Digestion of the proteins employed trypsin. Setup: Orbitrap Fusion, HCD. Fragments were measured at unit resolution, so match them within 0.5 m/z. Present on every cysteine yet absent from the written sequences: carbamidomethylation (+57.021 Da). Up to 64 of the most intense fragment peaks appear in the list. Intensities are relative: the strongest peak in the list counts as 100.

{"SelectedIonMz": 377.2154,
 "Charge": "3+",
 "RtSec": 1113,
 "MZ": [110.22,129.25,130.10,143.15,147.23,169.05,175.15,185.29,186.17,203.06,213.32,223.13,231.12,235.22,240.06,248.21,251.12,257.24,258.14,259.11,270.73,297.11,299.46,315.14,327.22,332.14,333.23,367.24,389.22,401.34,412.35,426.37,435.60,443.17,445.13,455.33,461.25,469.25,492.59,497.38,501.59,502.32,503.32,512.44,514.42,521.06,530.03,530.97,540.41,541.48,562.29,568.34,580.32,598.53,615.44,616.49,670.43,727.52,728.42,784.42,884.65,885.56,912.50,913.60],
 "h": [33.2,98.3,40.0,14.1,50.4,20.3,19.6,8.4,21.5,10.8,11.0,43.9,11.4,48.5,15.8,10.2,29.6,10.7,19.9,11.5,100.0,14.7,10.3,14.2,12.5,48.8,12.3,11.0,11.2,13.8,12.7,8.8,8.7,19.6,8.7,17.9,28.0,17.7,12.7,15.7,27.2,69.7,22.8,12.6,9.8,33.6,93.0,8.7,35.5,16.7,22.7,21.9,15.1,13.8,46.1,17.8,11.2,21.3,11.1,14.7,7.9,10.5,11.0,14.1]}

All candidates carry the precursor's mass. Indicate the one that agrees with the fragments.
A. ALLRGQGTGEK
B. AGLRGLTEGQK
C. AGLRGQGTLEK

B fits best. Ion matches (b and y): 5 for A, 12 for B and 8 for C.

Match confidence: high, 99%
Annotated peaks:
ion	m/z
y1	147.23
y3	332.14
y4	461.25
y4(2+)	231.12
y5	562.29
y9(2+)	501.59
y10(2+)	530.03
b5	455.33
b6	568.34
y2-NH3	258.14
y3-NH3	315.14